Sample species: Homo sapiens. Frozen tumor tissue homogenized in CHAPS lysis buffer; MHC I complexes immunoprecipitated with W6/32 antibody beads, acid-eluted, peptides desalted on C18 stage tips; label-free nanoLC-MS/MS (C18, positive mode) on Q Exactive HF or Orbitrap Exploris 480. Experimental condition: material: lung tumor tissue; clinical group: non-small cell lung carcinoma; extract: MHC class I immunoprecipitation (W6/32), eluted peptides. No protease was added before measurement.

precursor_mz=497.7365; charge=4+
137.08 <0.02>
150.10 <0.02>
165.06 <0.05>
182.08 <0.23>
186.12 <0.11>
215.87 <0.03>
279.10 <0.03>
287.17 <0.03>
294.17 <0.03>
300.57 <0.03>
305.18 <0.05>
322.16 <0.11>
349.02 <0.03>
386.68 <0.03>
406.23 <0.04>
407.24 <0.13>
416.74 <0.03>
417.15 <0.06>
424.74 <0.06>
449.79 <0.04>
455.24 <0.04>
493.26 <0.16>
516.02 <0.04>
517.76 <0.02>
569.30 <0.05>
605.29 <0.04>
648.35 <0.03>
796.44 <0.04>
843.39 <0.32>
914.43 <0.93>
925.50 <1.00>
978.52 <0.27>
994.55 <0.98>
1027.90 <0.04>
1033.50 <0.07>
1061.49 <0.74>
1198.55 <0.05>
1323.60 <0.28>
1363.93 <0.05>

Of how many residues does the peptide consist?
18 residues long.

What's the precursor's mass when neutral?
1986.917 Da = 4 × (m/z − 1.00728).

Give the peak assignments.
186.12 (internal GK); 287.17 (y3-H2O); 294.17 (b2); 305.18 (y3); 322.16 (b5++); 386.68 (b6++); 406.23 (y4); 493.26 (y5); 843.39 (b7); 914.43 (b8); 1033.50 (a9); 1061.49 (b9); 1323.60 (b11)

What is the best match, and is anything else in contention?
{"HRHPDEAAFFDTASTGKT": "99%"}

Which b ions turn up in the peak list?
b2, b5, b6, b7, b8, b9 and b11.

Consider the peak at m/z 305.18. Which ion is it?
For m/z 305.18, the assignment is y3: the last 3 residues (GKT), charge 1+.

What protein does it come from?
Fibrinogen alpha chain (FGA, P02671), residues 511 to 528.

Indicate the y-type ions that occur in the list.
y3, y4 and y5.